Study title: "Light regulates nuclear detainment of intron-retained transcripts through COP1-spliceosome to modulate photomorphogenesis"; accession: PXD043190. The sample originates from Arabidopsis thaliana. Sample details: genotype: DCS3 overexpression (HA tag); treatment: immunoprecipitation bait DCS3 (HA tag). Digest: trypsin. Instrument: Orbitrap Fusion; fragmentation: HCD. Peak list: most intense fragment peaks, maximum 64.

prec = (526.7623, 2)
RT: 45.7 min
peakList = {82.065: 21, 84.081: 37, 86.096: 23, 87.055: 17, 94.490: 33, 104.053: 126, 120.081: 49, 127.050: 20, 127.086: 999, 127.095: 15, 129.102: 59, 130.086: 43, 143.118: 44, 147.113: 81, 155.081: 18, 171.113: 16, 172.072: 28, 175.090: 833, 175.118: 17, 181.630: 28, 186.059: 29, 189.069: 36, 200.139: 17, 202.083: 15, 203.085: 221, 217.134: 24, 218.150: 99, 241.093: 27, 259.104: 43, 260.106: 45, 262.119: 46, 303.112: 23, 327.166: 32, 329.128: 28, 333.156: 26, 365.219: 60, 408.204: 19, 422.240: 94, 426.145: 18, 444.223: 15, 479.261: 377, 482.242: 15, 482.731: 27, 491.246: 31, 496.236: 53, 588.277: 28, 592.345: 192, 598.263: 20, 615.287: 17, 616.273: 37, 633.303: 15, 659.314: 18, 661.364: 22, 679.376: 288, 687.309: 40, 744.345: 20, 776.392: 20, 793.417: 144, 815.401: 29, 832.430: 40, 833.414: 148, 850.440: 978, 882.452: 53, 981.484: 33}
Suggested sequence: AMGNSLGGFAK [firm]
Mods: none
Formula: C45H73N13O14S
Backbone bonds with an ion: 10 of 10
From protein: Beta-galactosidase (lacZ, P00722)
Precursor neutral mass: 1051.510 Da
Termini: one end was not made by the enzyme
Interpreted peaks: y1 = 147.11, y2 = 218.15, y3 = 365.22, y4 = 422.24, y5 = 479.26, y6 = 592.35, y7 = 679.38, y8 = 793.42, y9 = 850.44, y10 = 981.48, y10 2+ = 491.25, b2 = 203.09, b3 = 260.11, y1-H2O = 129.10, y1-NH3 = 130.09, y2-H2O = 200.14, y7-H2O = 661.36, y8-NH3 = 776.39, y9-H2O = 832.43, y9-NH3 = 833.41, y10-H2O 2+ = 482.24, y10-NH3 2+ = 482.73, a2 = 175.09, int(LG-CO) = 143.12, int(LG) = 171.11, int(GN) = 172.07, int(MG) = 189.07, int(NS) = 202.08, int(GNS-H2O) = 241.09, int(GNS) = 259.10, int(GGF) = 262.12, int(MGN) = 303.11, int(GGFA) = 333.16, imm K-NH3 = 84.08, imm L/I = 86.10, imm N = 87.06, imm M = 104.05, imm F = 120.08